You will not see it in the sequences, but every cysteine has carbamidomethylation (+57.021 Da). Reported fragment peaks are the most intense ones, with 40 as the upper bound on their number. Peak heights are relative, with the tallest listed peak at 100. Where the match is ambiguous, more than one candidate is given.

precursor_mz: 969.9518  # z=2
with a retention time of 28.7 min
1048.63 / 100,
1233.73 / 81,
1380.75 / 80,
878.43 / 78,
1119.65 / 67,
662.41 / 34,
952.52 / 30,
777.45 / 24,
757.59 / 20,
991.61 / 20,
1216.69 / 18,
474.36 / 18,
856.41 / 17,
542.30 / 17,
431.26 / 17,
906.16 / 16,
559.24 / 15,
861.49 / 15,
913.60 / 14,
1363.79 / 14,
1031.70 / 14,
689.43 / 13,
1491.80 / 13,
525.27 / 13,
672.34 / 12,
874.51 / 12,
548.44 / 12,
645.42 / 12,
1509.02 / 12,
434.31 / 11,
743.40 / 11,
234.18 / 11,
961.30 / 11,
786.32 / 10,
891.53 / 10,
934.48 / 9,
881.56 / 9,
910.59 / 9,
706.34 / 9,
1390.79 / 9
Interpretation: MANNQFNAGITDNNSLSK
Confidence: very high, 99%
Other possibilities: n/a
Modified residues: none; Molecular formula: C79H127N25O30S; Calculated mass: 1937.8901 Da; Error: -0.6 ppm; Matched intensity: 74%; Backbone bonds with an ion: 12 of 17; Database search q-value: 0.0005; Observed mass: 1937.889 Da
Fragment matches:
- y2, 234.18
- b4, 431.26
- y4, 434.31
- b5-NH3, 542.30
- y5, 548.44
- b5, 559.24
- y6-NH3, 645.42
- y6, 662.41
- b6-NH3, 689.43
- b6, 706.34
- y7, 777.45
- y8-NH3, 861.49
- b8-NH3, 874.51
- y8, 878.43
- b8, 891.53
- precursor-H2O²⁺, 961.30
- y9, 991.61
- y10, 1048.63
- y11, 1119.65
- y12-NH3, 1216.69
- y12, 1233.73
- y13, 1380.75
- y14-NH3, 1491.80

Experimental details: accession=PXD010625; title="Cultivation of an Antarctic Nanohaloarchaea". Peptides were produced with trypsin as the protease. The mass spectrometer was Orbitrap Fusion Lumos. MS2 resolution: low (0.5 m/z tolerance).